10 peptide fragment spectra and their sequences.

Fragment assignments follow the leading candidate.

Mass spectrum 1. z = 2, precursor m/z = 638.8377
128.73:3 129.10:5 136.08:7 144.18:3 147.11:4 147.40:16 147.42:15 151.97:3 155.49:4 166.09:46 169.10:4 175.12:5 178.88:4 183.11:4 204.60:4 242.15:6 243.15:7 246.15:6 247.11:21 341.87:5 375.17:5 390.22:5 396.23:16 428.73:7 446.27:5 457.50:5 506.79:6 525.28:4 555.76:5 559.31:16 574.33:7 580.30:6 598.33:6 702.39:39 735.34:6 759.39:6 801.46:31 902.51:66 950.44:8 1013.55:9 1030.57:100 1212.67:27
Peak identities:
- y(1), 175.12
- b(2)-64, 183.11
- y(2), 246.15
- b(2), 247.11
- b(3), 375.17
- y(4), 446.27
- y(9)-18(2+), 506.79
- y(5), 574.33
- y(10)-18(2+), 580.30
- y(6), 702.39
- y(7), 801.46
- y(8), 902.51
- y(9)-17, 1013.55
- y(9), 1030.57
Likeliest peptide: VM(+15.99)QTVQQSIAR
Reliability: confident, 99%
Other possibilities: none found
Molecular formula: C52H93N17O18S

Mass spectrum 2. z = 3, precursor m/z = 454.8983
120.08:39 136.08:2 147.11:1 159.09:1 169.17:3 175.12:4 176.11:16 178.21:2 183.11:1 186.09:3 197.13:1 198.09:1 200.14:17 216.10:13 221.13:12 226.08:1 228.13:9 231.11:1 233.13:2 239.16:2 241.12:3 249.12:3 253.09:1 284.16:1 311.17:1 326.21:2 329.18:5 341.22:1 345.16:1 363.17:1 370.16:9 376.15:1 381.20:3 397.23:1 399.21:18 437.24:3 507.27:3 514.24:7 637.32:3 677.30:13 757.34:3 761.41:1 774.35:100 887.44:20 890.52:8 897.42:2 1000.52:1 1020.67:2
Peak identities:
- imm(F), 120.08
- imm(Y), 136.08
- y(1), 175.12
- internal TN-18, 198.09
- internal NI-28, 200.14
- internal TN, 216.10
- a(2), 221.13
- internal NI, 228.13
- b(2)-18, 231.11
- b(2), 249.12
- internal DH, 253.09
- internal TNI-18, 311.17
- internal TNI, 329.18
- internal NIL, 341.22
- b(3)-18, 345.16
- b(3), 363.17
- internal PYD, 376.15
- y(3)-18, 381.20
- y(3), 399.21
- y(4), 514.24
- y(5), 677.30
- y(6), 774.35
- y(7), 887.44
- y(8), 1000.52
Likeliest peptide: FTNILPYDHSR
Reliability: confident, 99%
Other possibilities: none found
Molecular formula: C62H91N17O18

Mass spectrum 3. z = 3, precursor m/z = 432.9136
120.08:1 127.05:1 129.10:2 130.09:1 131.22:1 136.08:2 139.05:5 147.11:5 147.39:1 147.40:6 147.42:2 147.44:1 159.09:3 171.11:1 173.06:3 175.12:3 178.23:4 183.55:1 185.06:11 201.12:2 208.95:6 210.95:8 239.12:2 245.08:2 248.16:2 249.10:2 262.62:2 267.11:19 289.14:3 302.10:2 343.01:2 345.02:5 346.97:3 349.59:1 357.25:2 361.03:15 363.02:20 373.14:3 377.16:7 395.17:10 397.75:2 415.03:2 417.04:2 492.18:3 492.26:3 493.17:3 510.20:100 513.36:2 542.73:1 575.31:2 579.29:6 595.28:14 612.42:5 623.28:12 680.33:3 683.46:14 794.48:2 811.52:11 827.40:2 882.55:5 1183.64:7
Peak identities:
- y(1)-18, 129.10
- y(1)-17, 130.09
- y(1), 147.11
- b(2), 171.11
- y(3), 357.25
- y(7)-17(2+), 397.75
- y(4), 513.36
- y(5), 612.42
- y(6), 683.46
- y(7)-17, 794.48
- y(7), 811.52
- y(8), 882.55
- y(11), 1183.64
Likeliest peptide: LGDEAQAVRPLK
Reliability: confident, 99%
Other possibilities: none found
Molecular formula: C56H97N17O18
Organism: Trichoplusia ni

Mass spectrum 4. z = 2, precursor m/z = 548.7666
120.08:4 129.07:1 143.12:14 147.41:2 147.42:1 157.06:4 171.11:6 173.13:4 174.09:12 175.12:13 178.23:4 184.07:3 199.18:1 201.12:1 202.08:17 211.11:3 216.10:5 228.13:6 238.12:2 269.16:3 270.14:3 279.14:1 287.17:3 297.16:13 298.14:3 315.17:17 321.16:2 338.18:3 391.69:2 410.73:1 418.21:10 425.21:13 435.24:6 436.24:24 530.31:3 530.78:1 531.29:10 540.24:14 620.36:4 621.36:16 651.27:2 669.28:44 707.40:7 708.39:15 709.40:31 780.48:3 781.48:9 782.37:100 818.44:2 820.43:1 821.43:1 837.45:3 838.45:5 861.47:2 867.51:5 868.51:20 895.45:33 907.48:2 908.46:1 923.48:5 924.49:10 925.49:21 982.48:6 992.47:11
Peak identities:
- internal SI-28, 173.13
- a(2), 174.09
- y(1), 175.12
- b(2)-18, 184.07
- internal SI, 201.12
- b(2), 202.08
- a(3), 287.17
- b(3)-18, 297.16
- b(3)-17, 298.14
- b(3), 315.17
- y(2)-17, 321.16
- y(2), 338.18
- y(6)(2+), 391.69
- y(3), 425.21
- y(4), 540.24
- y(5)-18, 651.27
- y(5), 669.28
- y(6), 782.37
- y(7), 895.45
- y(8), 982.48
Likeliest peptide: NSILEDSYR
Reliability: confident, 99%
Other possibilities: none found
Molecular formula: C46H73N13O18

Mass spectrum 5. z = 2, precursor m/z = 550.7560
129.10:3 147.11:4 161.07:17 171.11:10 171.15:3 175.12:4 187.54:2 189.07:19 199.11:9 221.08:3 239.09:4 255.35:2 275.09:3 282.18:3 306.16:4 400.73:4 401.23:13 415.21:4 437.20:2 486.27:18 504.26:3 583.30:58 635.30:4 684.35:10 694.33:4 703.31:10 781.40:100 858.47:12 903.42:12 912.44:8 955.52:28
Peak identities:
- y(1)-18, 129.10
- y(1), 147.11
- a(2), 161.07
- internal PT-28, 171.11
- b(2), 189.07
- internal PT, 199.11
- internal PAH, 306.16
- y(3), 415.21
- internal PAHM, 437.20
- internal PTPAH, 504.26
- y(5), 583.30
- internal PTPAHM, 635.30
- y(6), 684.35
- y(7), 781.40
- y(8), 912.44
Likeliest peptide: GMMPTPAHMK
Reliability: confident, 99%
Other possibilities: none found
Molecular formula: C46H77N13O12S3
Organism: Trichoplusia ni

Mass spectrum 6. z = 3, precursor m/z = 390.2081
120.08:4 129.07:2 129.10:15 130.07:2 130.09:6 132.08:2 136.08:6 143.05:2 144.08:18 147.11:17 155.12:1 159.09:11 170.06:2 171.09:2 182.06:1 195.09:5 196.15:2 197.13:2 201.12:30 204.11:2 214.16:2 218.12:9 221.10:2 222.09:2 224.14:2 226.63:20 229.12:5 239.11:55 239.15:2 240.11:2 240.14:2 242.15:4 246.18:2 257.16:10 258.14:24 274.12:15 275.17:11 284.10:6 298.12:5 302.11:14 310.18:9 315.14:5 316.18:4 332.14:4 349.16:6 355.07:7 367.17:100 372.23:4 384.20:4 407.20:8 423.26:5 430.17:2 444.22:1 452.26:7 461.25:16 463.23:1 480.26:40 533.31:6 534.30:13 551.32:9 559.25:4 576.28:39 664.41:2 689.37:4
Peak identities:
- y(1)-18, 129.10
- y(1)-17, 130.09
- y(1), 147.11
- imm(W), 159.09
- internal LD-28, 201.12
- internal QI-28, 214.16
- b(2)-18, 221.10
- internal LD, 229.12
- b(2), 239.11
- internal QI, 242.15
- y(2)-18, 257.16
- y(2)-17, 258.14
- internal DW-28, 274.12
- y(2), 275.17
- internal DW, 302.11
- internal WQ, 315.14
- b(3)-18, 349.16
- b(3), 367.17
- internal DWQ, 430.17
- y(3)-17, 444.22
- a(4), 452.26
- y(3), 461.25
- b(4)-17, 463.23
- b(4), 480.26
- y(4)-17, 559.25
- y(4), 576.28
- y(5), 689.37
Likeliest peptide: THQILDWQK
Reliability: confident, 99%
Other possibilities: none found
Molecular formula: C53H81N15O15
Organism: Trichoplusia ni

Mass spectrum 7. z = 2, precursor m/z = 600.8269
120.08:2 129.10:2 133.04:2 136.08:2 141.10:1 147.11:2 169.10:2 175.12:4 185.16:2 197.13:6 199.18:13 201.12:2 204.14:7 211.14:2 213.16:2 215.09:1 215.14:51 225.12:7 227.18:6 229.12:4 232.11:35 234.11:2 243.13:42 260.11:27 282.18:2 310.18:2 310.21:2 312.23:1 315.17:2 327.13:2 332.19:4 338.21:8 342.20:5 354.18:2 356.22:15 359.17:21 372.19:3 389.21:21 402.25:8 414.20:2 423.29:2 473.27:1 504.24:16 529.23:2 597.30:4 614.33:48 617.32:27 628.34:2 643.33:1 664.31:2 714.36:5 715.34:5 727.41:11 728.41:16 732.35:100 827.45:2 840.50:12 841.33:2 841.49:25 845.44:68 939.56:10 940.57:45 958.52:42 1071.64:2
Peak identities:
- y(1)-18, 129.10
- y(1), 147.11
- internal LL-28, 199.18
- internal ID-28, 201.12
- y(2), 204.14
- a(2), 215.14
- b(2)-18, 225.12
- internal LL, 227.18
- internal ID, 229.12
- b(2), 243.13
- y(3)-17, 315.17
- y(3), 332.19
- b(3)-18, 338.21
- internal LID, 342.20
- b(3), 356.22
- y(4)-17, 372.19
- y(4), 389.21
- internal LDGQ, 414.20
- y(5), 504.24
- y(6), 617.32
- y(7), 732.35
- y(8), 845.44
- y(9), 958.52
Likeliest peptide: ELLIDLDGQGK
Reliability: confident, 99%
Other possibilities: none found
Molecular formula: C52H89N13O19
Organism: Trichoplusia ni

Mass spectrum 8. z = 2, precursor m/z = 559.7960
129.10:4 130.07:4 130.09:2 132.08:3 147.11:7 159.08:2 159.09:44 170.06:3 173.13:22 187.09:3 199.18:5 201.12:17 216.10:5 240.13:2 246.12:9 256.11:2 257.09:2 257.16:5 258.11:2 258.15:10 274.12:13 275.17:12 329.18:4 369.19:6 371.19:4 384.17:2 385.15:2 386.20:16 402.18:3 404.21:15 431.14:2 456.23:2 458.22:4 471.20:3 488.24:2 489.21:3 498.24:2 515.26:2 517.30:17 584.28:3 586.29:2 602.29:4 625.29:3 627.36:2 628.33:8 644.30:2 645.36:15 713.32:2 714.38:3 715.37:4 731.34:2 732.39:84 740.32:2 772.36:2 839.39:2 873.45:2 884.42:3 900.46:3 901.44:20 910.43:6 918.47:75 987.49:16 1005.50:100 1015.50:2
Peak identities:
- y(1)-18, 129.10
- y(1)-17, 130.09
- y(1), 147.11
- imm(W), 159.09
- a(2), 173.13
- b(2), 201.12
- internal SQ, 216.10
- internal SW-28, 246.12
- internal SW-18, 256.11
- y(2)-18, 257.16
- internal EQ, 258.11
- y(2)-17, 258.15
- internal SW, 274.12
- y(2), 275.17
- internal SQI, 329.18
- b(3)-18, 369.19
- internal QIE, 371.19
- internal WSQ-18, 384.17
- y(3)-18, 386.20
- internal WSQ, 402.18
- y(3), 404.21
- b(4)-18, 456.23
- internal SQIE, 458.22
- internal SWSQ, 489.21
- internal WSQI, 515.26
- y(4), 517.30
- b(5)-18, 584.28
- b(5), 602.29
- y(5)-17, 628.33
- y(5), 645.36
- y(6)-18, 714.38
- y(6), 732.39
- y(7)-18, 900.46
- y(7)-17, 901.44
- y(7), 918.47
- y(8)-18, 987.49
- y(8), 1005.50
Likeliest peptide: ISWSQIEQK
Reliability: confident, 99%
Other possibilities: none found
Molecular formula: C50H79N13O16
Organism: Trichoplusia ni

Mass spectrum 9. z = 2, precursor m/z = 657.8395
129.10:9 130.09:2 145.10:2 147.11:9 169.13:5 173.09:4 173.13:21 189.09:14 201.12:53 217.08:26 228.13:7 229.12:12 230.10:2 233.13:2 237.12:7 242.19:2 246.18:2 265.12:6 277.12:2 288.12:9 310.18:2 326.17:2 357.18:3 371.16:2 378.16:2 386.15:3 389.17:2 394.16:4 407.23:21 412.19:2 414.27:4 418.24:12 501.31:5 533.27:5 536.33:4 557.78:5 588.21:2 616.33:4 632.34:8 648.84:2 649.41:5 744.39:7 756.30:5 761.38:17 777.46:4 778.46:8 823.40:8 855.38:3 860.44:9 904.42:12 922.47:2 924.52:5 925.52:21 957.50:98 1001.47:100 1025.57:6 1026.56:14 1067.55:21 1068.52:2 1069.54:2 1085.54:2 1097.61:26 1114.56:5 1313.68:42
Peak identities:
- y(1)-18, 129.10
- y(1)-17, 130.09
- y(1), 147.11
- a(2), 173.13
- b(2), 201.12
- y(2), 246.18
- internal DSPA, 371.16
- internal PC(+57.02)Q, 386.15
- y(4), 414.27
- y(5), 501.31
- y(10)(2+), 557.78
- internal PC(+57.02)QDS, 588.21
- y(6), 616.33
- y(7), 744.39
- y(8), 904.42
- y(9), 1001.47
- y(10), 1114.56
Likeliest peptide: SILPC(+57.02)QDSPAVK
Reliability: confident, 99%
Other possibilities: none found
Molecular formula: C56H95N15O19S
Organism: Trichoplusia ni

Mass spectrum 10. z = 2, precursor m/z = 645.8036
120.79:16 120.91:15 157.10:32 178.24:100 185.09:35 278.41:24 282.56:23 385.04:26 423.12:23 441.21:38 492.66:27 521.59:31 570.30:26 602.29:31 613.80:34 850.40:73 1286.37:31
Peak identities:
- a(2), 157.10
- b(2), 185.09
- b(4), 441.21
- y(10)(2+), 602.29
- p-64(2+), 613.80
- y(7), 850.40
Likeliest peptide: SPQQLQDEAM(+15.99)K
Reliability: probable, 90%
Other possibilities: none found
Molecular formula: C52H87N15O21S
Organism: Trichoplusia ni

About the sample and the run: Species listed for the study: Spodoptera frugiperda and Trichoplusia ni. The enzyme used for digestion was trypsin. Fragments with a clear isotope pattern were recalculated as singly charged ions.